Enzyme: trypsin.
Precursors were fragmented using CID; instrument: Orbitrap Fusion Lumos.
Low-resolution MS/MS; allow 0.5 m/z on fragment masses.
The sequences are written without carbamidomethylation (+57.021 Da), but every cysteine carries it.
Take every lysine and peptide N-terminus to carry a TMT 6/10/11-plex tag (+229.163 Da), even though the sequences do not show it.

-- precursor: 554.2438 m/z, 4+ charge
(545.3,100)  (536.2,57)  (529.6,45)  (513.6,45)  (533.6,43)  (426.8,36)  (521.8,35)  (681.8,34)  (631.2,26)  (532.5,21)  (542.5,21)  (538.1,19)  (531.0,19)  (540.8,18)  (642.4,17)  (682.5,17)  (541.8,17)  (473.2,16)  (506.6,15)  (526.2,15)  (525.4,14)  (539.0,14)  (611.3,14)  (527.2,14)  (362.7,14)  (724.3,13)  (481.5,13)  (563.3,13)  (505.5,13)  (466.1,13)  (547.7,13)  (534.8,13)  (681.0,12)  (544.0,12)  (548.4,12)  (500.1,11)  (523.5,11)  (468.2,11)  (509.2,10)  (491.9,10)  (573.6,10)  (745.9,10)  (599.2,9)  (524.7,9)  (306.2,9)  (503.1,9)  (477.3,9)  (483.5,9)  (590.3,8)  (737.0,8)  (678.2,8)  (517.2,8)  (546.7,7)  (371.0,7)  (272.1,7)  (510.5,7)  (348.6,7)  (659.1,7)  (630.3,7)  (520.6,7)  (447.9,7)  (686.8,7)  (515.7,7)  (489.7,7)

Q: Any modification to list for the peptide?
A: Yes, modified as follows: oxidation on M11.

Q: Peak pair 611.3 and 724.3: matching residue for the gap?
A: Observed 113.0, residue mass 113.1, matched to leucine or isoleucine (L/I).

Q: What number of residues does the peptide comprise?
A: Its length is 17 residues.

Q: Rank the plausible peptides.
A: HEDLQTDESSM[Oxidation]DDGHPR [0.99]

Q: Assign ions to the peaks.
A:
272.1	y2
306.2	b3^2
362.7	b4^2
426.8	b5^2
466.1	y4 or y8^2
477.3	b6^2
509.2	y9^2
611.3	b3
631.2	y11^2
681.8	y12^2
724.3	b4
745.9	y13^2